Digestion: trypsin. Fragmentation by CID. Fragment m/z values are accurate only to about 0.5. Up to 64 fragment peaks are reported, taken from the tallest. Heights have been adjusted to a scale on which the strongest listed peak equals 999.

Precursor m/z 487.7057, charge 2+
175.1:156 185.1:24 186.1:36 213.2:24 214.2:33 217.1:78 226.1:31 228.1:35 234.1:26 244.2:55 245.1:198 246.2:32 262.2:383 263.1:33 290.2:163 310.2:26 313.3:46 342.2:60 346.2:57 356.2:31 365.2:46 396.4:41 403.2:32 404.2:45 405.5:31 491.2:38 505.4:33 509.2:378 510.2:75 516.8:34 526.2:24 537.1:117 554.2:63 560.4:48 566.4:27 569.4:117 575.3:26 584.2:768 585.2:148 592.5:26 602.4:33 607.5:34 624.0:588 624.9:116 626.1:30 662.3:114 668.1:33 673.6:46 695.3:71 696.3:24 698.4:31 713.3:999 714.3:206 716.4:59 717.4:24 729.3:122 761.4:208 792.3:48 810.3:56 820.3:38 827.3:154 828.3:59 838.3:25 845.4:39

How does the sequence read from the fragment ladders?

Precursor at m/z 487.7057 and 2+, hence neutral mass 973.397 Da.

Beginning at water plus a proton (19.018), read the y ions from the C-terminus:
y1 175.1: +156.1 = R
y2 290.2: +115.1 = D
y4 584.2: +294.0 = perhaps F + F, or F + M(+15.99), or M + Y, or M(+15.99) + M(+15.99) (order unknown)
y5 713.3: +129.1 = E
y6 827.3: +114.0 = N
MH+ exceeds the last y ion by 147.1, corresponding to F

With a proton (1.007) as the starting point, the b ladder from the N-terminus reads:
b2 262.2: +261.2 = perhaps C(+57.02) + T, or F + N, or M(+15.99) + N (order unknown)
b4 554.2: +292.0 = perhaps E + Y (order unknown)
From the last b ion to the whole peptide (MH+ - H2O): 402.2 = a gap, not read here

The complement of y 584.2 lies 163.0 from b 554.2: Y
The complement of y 290.2 lies 131.0 from b 554.2: M

The matched peptide is FNEYMDR, calculated mass 973.396 Da.

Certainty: 99%
Fragment annotation:
ion	m/z
y1	175.1
a2	234.1
b2-H2O	244.2
b2-NH3	245.1
b2	262.2
y2	290.2
y3-H2O	403.2
y3-NH3	404.2
a4	526.2
b4-NH3	537.1
b4	554.2
y4	584.2
y4 isotope	585.2
b5-NH3	668.1
y5-H2O	695.3
y5	713.3
y5 isotope	714.3
y6-NH3	810.3
y6	827.3
y6 isotope	828.3